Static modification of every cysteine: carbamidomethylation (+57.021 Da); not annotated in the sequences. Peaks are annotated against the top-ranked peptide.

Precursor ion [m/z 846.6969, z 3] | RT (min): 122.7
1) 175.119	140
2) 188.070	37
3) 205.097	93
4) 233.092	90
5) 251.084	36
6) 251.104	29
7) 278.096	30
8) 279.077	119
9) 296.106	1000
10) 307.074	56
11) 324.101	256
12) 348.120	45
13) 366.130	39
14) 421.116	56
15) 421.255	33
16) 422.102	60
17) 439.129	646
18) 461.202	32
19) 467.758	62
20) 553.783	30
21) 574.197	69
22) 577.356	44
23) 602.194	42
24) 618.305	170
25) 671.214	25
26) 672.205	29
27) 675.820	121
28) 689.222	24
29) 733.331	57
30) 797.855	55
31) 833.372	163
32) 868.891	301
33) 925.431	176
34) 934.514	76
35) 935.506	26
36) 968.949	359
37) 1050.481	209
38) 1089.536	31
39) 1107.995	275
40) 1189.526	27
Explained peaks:
175.119	y1 +R
421.255	y3 +FV
577.356	y4 +R
934.514	y7 +EVE
467.758	y7^2
553.783	y9^2 +GD
618.305	y10^2 +E
675.820	y11^2 +D
733.331	y12^2 +D
797.855	y13^2 +E
833.372	y14^2 +A
868.891	y15^2 +A
925.431	y16^2 +L
968.949	y17^2 +S
1050.481	y18^2 +Y
1107.995	y19^2 +D
1189.526	y20^2 +Y
324.101	b2 +CY
439.129	b3 +D
602.194	b4 +Y
689.222	b5 +S
1089.536	y9-NH3
421.116	b3-H2O
671.214	b5-H2O
296.106	a2
574.197	a4
233.092	internal YS-H2O
251.104	internal YS
348.120	internal DYS-H2O
366.130	internal DYS
Best candidate: CYDYSLAAEDDEGDEVERFVR (confidence 0.99)
Mods: only the fixed ones; Calculated monoisotopic mass: 2537.0653 Da; Mass error: +1.4 ppm; Share of listed intensity explained: 90%; Bonds covered: 16 of 20; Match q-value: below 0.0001

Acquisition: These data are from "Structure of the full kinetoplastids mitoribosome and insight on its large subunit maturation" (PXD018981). The study's record names Leishmania tarentolae and Trypanosoma cruzi cruzi. Digestion of the proteins employed trypsin. For these measurements the instrument was Q Exactive.